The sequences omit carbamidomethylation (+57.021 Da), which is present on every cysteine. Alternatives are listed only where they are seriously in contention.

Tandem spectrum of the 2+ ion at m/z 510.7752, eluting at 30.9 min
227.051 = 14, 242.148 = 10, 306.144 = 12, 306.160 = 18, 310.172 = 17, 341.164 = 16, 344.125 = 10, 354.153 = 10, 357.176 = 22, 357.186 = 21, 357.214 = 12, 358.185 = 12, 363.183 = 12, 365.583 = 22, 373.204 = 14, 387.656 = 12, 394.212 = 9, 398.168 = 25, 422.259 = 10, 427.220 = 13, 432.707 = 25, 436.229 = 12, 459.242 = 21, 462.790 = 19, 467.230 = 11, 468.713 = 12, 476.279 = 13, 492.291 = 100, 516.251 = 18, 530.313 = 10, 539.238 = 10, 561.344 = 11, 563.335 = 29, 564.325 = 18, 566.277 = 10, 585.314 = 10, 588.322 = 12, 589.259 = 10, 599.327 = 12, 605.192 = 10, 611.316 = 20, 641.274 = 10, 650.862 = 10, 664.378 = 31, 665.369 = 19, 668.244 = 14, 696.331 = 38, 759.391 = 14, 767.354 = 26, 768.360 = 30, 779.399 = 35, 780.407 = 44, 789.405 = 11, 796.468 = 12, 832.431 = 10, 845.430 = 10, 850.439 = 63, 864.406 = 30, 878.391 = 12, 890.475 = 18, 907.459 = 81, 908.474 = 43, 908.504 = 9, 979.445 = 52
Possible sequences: {"LGADTAAVFR": "99%"}
Mods: none | Precursor error: -4.1 ppm | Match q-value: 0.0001 | Organism: Caulobacter vibrioides | Stretches of unproven order: A7-R10
Assignments:
y4	492.291
y5	563.335
y6	664.378
y7	779.399
y8	850.439
y9	907.459
b3	242.148
b4	357.176
y8-H2O	832.431

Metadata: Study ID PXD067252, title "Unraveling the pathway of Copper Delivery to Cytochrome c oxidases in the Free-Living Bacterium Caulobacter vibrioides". Sample source (organism): Caulobacter vibrioides NA1000. Digest: trypsin. Mass spectrometer used: timsTOF Pro.